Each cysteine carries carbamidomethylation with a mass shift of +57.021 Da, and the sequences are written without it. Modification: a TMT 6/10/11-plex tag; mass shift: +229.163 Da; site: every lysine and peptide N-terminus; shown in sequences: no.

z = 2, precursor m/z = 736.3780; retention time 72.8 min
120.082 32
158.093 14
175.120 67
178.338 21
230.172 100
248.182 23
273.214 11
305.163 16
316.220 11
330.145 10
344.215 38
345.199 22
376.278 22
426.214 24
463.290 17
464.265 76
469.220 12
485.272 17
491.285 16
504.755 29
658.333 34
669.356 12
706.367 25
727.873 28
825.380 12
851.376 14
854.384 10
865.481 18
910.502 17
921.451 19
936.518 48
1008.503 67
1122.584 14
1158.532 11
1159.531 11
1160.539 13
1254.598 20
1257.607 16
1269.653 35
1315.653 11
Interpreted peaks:
230.172 cleaved tag
464.265 y4
1008.503 b7
175.120 y1
344.215 b1
120.082 imm F
727.873 parent-NH3 2+
463.290 a2
491.285 b2
305.163 y2-NH3
158.093 y1-NH3
316.220 a1
Peptide call: NFPSPVDAAFR, carrying a sodium ion in place of a proton (+21.982 Da) at an undetermined site
Est. probability: 0.40
Competing matches: none of these, 0.60

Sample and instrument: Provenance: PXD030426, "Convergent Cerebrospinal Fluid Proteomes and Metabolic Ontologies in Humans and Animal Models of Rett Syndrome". Species in the dataset: Homo sapiens and Rattus norvegicus. Enzyme: trypsin. Instrument: Orbitrap Fusion Lumos, HCD.